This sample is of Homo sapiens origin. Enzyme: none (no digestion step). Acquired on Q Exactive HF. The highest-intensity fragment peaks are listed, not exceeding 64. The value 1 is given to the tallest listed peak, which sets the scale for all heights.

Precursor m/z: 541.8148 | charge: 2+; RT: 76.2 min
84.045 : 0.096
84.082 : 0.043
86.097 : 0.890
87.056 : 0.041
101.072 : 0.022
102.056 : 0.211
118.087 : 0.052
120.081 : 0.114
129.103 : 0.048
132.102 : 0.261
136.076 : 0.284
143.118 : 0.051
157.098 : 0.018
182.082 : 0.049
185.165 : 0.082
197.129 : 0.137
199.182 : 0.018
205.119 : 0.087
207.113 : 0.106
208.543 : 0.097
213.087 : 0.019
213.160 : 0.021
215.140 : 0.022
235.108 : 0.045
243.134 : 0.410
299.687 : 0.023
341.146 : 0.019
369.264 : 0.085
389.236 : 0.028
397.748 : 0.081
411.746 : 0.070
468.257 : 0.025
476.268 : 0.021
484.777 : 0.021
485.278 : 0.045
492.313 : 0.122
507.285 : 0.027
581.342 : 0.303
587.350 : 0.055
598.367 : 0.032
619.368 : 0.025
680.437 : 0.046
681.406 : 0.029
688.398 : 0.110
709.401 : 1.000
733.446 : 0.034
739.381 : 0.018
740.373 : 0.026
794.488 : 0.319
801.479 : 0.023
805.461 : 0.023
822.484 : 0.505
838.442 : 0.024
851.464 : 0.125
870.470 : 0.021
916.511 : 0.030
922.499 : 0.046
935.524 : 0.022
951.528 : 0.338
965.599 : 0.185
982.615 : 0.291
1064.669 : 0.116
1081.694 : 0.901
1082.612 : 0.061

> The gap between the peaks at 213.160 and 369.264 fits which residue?
Observed difference: 156.104. Matching residue: arginine (R). Residue mass: 156.101.

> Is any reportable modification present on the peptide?
No, there is none to report.

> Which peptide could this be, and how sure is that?
LVRPDQLEL, probability 0.99

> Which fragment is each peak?
709.401,b_6
86.097,imm L/I
822.484,b_7
243.134,y_2-H2O
951.528,b_8
794.488,a_7
581.342,b_5
132.102,y_1
102.056,imm E
84.045,imm E-H2O
369.264,b_3
185.165,a_2
411.746,b_7++
485.278,y_8++
681.406,a_6
468.257,VRPD internal
805.461,b_7-NH3
101.072,imm Q
476.268,b_8++
213.160,b_2
870.470,y_7
213.087,PD internal
341.146,PDQ internal

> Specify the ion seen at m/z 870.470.
m/z 870.470 = y_7; the last 7 residues (RPDQLEL), charge 1+.

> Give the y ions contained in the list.
y1, y7 and y8.

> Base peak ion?
m/z 709.401 is labelled b_6, which refers to the first 6 residues (LVRPDQ), charge 1+.

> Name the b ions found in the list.
b2, b3, b5, b6, b7 and b8.